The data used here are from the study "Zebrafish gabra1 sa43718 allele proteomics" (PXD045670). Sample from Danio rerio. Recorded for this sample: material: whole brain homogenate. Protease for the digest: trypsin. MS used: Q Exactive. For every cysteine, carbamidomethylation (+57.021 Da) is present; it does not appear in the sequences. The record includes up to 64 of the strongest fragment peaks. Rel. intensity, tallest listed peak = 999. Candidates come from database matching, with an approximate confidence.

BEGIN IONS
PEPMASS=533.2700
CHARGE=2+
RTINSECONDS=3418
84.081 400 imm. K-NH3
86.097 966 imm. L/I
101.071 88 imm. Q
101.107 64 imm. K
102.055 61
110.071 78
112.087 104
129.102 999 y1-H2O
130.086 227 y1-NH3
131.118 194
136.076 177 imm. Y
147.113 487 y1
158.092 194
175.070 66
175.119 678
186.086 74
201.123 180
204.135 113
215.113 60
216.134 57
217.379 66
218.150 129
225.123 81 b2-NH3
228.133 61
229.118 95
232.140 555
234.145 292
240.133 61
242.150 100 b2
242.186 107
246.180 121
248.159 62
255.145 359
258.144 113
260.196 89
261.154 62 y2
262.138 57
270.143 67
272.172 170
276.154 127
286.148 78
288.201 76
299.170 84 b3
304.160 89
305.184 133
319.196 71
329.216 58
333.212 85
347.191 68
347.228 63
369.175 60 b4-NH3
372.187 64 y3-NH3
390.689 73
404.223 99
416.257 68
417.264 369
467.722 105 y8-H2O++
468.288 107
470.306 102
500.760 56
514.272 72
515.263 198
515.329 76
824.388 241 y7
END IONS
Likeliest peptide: IQGSYQQNK
Confidence in the match: high
Mods: none | Elemental formula: C45H72N14O16 | Bond coverage: 4 of 8 | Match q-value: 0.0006 | Taxon: Danio rerio | Precursor neutral mass: 1064.525 Da